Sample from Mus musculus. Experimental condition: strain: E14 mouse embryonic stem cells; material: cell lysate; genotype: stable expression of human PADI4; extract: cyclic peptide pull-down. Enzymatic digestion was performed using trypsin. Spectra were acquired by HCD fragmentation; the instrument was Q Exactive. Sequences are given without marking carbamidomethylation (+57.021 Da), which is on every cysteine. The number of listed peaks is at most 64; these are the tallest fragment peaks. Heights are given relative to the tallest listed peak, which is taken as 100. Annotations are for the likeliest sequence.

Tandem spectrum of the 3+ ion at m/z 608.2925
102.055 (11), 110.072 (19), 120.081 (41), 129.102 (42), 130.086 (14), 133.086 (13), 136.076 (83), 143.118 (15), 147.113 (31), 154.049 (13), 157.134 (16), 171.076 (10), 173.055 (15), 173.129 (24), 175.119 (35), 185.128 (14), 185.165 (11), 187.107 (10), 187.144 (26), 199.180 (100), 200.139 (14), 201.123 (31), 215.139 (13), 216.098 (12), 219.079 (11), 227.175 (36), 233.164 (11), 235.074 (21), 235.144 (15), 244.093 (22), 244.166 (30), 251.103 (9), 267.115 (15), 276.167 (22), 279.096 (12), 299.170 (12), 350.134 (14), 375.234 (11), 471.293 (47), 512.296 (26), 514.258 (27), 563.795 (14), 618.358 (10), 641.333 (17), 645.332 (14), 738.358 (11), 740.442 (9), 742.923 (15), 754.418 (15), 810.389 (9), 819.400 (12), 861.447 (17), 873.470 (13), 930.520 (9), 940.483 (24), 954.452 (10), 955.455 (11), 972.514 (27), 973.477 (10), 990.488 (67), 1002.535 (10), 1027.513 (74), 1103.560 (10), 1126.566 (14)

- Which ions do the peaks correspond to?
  {"175.12": "y1 +R", "276.17": "y2 +T", "375.23": "y3 +V", "512.30": "y4 +H", "641.33": "y5 +E", "754.42": "y6 +L", "940.48": "y8 +GE", "1027.51": "y9 +S", "514.26": "y9++", "563.80": "y10++ +V", "645.33": "y11++ +Y", "738.36": "y13++ +AD", "201.12": "b2 +IS", "173.13": "a2", "350.13": "int(ADY)", "102.06": "Imm-E", "110.07": "Imm-H", "136.08": "Imm-Y"}

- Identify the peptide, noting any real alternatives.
  ISM[Oxidation]ADYVSGELEHVTR, confident

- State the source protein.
  ATP-dependent 6-phosphofructokinase, liver type (Pfkl, P12382), residues 756 to 771.

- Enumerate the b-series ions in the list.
  b2.